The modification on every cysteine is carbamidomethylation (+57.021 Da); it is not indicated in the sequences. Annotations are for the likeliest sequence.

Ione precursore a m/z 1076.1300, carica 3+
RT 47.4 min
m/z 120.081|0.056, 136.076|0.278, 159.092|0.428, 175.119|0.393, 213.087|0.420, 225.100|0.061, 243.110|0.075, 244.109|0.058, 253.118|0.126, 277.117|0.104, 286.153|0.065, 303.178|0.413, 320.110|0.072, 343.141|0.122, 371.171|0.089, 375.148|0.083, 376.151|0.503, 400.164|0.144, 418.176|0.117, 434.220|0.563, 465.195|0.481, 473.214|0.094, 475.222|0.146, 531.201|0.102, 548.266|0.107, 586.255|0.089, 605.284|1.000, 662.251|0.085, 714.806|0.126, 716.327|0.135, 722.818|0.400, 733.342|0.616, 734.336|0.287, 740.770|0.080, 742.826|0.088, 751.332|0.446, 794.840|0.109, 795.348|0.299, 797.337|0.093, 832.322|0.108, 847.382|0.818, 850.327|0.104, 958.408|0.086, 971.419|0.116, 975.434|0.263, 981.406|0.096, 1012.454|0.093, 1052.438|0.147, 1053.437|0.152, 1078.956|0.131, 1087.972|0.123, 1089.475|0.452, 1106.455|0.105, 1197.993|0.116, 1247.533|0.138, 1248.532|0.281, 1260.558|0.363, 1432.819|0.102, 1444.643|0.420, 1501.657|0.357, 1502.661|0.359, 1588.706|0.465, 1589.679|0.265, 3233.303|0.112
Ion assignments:
175.119 → y1
303.178 → y2
434.220 → y3
548.266 → y4
605.284 → y5
733.342 → y6
847.382 → y7
975.434 → y8
1089.475 → y9
1260.558 → y11
1444.643 → y13
722.818 → y13++
1501.657 → y14
751.332 → y14++
1588.706 → y15
794.840 → y15++
418.176 → b4
981.406 → b9
1052.438 → b10
286.153 → y2-NH3
716.327 → y6-NH3
958.408 → y8-NH3
742.826 → y14-NH3++
971.419 → y18-NH3++
1078.956 → y20-NH3++
343.141 → b3-H2O
400.164 → b4-H2O
531.201 → b5-H2O
662.251 → b6-H2O
243.110 → QN internal
244.109 → WG internal
320.110 → GMM internal
371.171 → QQN internal
375.148 → WGM internal
159.092 → imm W
795.348 → y15++ isotope
1053.437 → b10 isotope
1502.661 → y14 isotope
What it could be:
1) SSWGMMGMLASQQNQSGPSGNNQNQGNMQR selected as M+1: moderate, 80%

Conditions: The sample originates from Homo sapiens. Dissociation method: HCD.